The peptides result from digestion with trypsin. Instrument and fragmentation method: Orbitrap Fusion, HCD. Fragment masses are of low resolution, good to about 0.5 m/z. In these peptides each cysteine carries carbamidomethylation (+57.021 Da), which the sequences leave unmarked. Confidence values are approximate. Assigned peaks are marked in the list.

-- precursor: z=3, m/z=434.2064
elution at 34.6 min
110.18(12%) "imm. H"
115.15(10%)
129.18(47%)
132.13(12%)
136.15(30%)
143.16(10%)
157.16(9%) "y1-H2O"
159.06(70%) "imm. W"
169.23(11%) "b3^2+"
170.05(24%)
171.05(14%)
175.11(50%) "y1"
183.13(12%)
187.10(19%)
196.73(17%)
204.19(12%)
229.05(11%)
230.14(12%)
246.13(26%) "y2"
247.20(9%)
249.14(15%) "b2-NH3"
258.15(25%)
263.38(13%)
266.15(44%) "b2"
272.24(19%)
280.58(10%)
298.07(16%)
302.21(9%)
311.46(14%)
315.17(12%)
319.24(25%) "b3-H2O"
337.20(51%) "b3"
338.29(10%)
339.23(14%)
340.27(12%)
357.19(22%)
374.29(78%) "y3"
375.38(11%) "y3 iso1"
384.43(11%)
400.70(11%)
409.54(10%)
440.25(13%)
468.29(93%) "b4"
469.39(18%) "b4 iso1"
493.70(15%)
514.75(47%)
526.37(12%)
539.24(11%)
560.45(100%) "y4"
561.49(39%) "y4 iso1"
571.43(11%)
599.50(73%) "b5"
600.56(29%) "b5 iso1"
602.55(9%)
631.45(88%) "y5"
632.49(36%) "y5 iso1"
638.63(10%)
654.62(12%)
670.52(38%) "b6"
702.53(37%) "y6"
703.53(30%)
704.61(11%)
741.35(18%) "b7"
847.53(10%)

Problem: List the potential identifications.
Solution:
1. HQAMMAAWQAR	confident, 99%

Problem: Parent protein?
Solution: GntR family transcriptional regulator (KEC54_26610, A0AAX3WPL5), residues 119 to 129 (not unique: other genes encoding it, 2).

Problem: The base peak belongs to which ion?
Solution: The ion observed at m/z 560.45 is y4. It represents the last 4 residues (WQAR), charge 1+.

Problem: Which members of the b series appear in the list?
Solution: b2, b3, b4, b5, b6 and b7.

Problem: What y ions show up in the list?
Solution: y1, y2, y3, y4, y5 and y6.